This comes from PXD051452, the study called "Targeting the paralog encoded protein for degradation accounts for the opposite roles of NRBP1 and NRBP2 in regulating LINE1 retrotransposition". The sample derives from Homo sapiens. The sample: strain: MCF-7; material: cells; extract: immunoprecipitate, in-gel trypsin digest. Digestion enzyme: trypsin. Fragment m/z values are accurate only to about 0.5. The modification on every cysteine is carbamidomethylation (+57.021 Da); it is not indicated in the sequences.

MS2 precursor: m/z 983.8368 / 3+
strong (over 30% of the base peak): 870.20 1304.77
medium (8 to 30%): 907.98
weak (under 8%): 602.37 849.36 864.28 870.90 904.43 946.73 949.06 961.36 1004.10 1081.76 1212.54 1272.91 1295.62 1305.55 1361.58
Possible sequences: none found
Observed mass: 2948.489 Da